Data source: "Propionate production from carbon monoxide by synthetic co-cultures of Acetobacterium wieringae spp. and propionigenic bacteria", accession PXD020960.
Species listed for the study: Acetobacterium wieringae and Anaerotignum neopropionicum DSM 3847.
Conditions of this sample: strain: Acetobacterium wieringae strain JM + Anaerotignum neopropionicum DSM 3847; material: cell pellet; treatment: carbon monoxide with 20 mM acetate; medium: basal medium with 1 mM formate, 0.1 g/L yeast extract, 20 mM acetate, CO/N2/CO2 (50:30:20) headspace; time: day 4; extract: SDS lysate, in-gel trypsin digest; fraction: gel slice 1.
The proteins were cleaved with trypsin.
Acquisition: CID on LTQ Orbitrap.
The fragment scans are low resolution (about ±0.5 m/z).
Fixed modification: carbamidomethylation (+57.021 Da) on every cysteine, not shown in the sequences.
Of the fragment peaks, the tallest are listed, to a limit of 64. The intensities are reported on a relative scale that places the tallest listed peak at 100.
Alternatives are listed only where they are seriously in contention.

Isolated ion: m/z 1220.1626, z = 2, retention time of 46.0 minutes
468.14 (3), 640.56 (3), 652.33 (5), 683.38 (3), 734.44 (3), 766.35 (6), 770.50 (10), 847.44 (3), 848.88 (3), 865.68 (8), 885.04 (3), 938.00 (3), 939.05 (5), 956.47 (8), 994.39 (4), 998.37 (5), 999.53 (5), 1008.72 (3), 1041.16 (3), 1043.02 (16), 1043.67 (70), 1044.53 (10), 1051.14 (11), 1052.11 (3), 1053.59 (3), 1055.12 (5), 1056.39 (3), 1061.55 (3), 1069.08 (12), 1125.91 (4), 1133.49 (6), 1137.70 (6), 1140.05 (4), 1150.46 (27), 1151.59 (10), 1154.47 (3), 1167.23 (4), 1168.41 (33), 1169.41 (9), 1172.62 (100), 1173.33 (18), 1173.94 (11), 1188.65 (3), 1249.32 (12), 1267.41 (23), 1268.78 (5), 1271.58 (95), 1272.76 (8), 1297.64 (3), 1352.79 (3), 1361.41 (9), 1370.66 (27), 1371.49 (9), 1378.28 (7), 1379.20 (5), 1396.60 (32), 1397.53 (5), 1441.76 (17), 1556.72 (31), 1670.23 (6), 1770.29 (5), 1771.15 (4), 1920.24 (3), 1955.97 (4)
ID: IVDGVNATLDAVVEPVQEASATLK, fairly confident, 90%
Mods: none
Formula: C106H179N27O38
Precursor error: +8.3 ppm
Explained intensity: 68%
Bond coverage: 10 of 23
Residues whose order the peaks leave open: I1-D3, G4-V5, N6-T8, P15-V16, Q17-K24
Identified fragments:
847.44	y8+
1043.67	y10+ +PV
1172.62	y11+ +E
1271.58	y12+ +V
1370.66	y13+ +V
1441.76	y14+ +A
1556.72	y15+ +D
1955.97	y19+
1056.39	y21++ +GV
770.50	b8+
998.37	b10+ +LD
1168.41	b12+ +AV
1267.41	b13+ +V
1396.60	b14+ +E
1352.79	y13-H2O+
652.33	b7-NH3+
1150.46	b12-H2O+
1044.53	y10+ iso1
1169.41	b12+ iso1
1272.76	y12+ iso1
1371.49	y13+ iso1
1397.53	b14+ iso1